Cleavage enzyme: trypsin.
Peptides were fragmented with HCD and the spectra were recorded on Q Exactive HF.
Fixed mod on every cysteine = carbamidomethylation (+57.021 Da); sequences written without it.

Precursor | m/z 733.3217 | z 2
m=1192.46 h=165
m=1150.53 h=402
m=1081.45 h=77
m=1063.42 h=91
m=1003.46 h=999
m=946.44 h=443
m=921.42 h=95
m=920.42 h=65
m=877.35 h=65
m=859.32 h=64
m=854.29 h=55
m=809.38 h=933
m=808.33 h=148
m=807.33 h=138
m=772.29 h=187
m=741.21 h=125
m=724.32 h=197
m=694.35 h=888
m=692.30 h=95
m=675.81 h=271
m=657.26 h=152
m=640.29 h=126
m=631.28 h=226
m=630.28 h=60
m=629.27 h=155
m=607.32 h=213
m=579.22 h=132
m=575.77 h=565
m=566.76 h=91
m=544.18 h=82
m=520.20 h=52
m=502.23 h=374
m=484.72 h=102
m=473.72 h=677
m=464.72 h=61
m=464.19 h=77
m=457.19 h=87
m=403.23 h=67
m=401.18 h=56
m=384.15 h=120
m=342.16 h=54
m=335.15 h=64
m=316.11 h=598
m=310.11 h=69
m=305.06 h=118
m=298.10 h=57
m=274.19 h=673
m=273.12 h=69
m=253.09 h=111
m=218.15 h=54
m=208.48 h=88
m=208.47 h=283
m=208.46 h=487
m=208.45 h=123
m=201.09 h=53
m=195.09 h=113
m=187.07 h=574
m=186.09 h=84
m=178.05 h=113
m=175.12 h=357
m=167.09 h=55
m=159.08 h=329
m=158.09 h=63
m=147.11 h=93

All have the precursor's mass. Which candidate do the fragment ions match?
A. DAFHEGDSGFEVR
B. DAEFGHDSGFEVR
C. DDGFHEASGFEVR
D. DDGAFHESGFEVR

Option B.

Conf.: 0.99
Explained peaks: y9 1003.46 | y7 809.38 | y6 694.35 | y8²⁺ 473.72 | y2 274.19 | b3 316.11 | b2 187.07 | y10²⁺ 575.77 | y8 946.44 | y10 1150.53 | y9²⁺ 502.23 | y1 175.12 | a2 159.08 | y12²⁺ 675.81 | y11-H2O²⁺ 631.28 | y5 607.32 | precursor-H2O²⁺ 724.32 | b7 772.29 | b11 1192.46 | a6 629.27 | b6 657.26 | y11²⁺ 640.29 | internal GH 195.09 | internal HD 253.09 | b10 1063.42 | y10-H2O²⁺ 566.76 | internal FGHD 457.19 | internal GHD 310.11 | y3 403.23 | b8 859.32 | y1-NH3 158.09 | y8-H2O²⁺ 464.72 | b3-H2O 298.10 | internal GH-CO 167.09 | internal FGH 342.16 | internal AE 201.09 | b5 520.20